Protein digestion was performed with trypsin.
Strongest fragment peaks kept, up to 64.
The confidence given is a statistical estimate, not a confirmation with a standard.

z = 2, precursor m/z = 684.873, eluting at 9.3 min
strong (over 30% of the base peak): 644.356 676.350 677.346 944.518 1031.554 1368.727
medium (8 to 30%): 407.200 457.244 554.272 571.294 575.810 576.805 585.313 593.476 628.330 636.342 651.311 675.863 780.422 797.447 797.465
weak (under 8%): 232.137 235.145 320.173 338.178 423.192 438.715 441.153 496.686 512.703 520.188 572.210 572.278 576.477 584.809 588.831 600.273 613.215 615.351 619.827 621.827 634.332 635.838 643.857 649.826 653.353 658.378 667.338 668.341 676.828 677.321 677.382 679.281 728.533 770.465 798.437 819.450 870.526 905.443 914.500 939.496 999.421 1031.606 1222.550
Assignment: LSHSFLLNPQGR
Confidence: 99%
Other possibilities: none found
Chemical formula: C61H97N19O17
Intensity explained: 57%
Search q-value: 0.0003
Observed mass: 1367.731 Da
Order not shown by the fragments: P9-Q10, G11-R12
Assigned peaks:
232.137 y2
457.244 y4
571.294 y5
797.465 y7
944.518 y8
1031.554 y9
584.809 y10²⁺
628.330 y11²⁺
338.178 b3
572.278 b5
798.437 b7
780.422 y7-NH3
575.810 y10-H2O²⁺
619.827 y11-NH3²⁺
320.173 b3-H2O
407.200 b4-H2O
554.272 b5-H2O
667.338 b6-H2O
675.863 precursor-H2O²⁺
676.350 precursor-NH3²⁺
1368.727 precursor